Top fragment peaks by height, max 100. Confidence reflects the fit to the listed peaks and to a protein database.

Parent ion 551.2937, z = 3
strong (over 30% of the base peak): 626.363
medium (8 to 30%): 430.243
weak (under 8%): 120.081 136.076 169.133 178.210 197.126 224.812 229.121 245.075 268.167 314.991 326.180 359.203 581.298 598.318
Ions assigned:
m/z 359.203: y3 +PSR
m/z 430.243: y4 +A
m/z 626.363: y6 +PV
m/z 598.318: b5
m/z 581.298: b5-NH3
m/z 245.075: int DE
m/z 268.167: int APV
Likeliest peptide: QLENLLDEAPVAPSR
Chance of being right: 0.90
Monoisotopic mass: 1650.8577 Da
Precursor mass error: +1.0 ppm
Share of listed intensity explained: 78%
Cleavages seen: 4 of 14
From protein: Spermatogenesis-associated protein 20 isoform X1 (LOC113491897, A0A7E5V9G1)
Residues: 810-824
Protein's organism: Trichoplusia ni
Neutral mass: 1650.859 Da
Order not shown by the fragments: Q1-L5, L6-A9, P10-V11, P13-R15

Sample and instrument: Species in the dataset: Spodoptera frugiperda and Trichoplusia ni. Sample conditions: strain: High Five; material: cells; extract: tryptic peptides, high pH reversed-phase prefractionated; method: MaxQuant Andromeda peak list, HCD FTMS. The peptides come from proteins digested with trypsin. Charge deconvolution was applied to those fragments whose charge was readable.